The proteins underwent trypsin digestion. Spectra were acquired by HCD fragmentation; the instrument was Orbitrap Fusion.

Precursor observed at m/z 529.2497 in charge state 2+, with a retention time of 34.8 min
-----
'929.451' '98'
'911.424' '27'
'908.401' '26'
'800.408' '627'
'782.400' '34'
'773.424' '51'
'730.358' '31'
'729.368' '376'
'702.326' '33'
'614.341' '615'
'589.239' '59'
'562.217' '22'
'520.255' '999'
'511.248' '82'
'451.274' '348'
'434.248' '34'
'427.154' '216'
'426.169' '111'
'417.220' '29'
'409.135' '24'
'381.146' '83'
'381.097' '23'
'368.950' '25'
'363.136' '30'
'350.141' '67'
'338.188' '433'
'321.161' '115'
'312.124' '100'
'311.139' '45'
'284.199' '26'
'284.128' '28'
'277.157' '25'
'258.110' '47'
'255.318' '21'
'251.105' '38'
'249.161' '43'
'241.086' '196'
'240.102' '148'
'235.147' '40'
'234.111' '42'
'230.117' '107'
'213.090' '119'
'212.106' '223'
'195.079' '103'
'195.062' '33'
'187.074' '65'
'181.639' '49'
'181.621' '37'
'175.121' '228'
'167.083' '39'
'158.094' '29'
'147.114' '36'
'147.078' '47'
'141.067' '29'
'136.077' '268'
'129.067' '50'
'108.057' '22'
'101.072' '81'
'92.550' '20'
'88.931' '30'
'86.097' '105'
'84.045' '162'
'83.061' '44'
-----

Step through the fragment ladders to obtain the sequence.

The precursor, m/z 529.2497 with charge state 2+, has neutral mass 1056.485 Da.

y series read C-terminus first; origin at water plus a proton (19.018):
y1 175.121: +156.103 = R
y2 338.188: +163.067 = Y
y3 451.274: +113.086 = L/I
y4 614.341: +163.067 = Y
y5 729.368: +115.027 = D
y6 800.408: +71.040 = A
y7 929.451: +129.043 = E
Subtracting the last y ion from MH+: 128.04 = Q

So the match is QEADYIYR, and its mass works out to 1056.488 Da. These steps cannot tell L from I.

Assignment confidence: very strong
Assigned peaks: precursor-H2O^2 (520.255) | y6 (800.408) | y4 (614.341) | y2 (338.188) | y5 (729.368) | y3 (451.274) | Y immonium (136.077) | y1 (175.121) | b4-NH3 (427.154) | b2-NH3 (241.086) | E-H2O immonium (84.045) | b2-H2O (240.102) | y2-NH3 (321.161) | b4-H2O (426.169) | a2 (230.117) | L/I immonium (86.097) | b3-NH3 (312.124) | y7 (929.451) | a1 (101.072) | internal ADY (350.141) | internal AD (187.074) | b5-H2O (589.239) | b2 (258.110) | b3-H2O (311.139) | y6-H2O (782.400) | y3-NH3 (434.248) | b6-H2O (702.326) | y1-NH3 (158.094) | internal YI (277.157)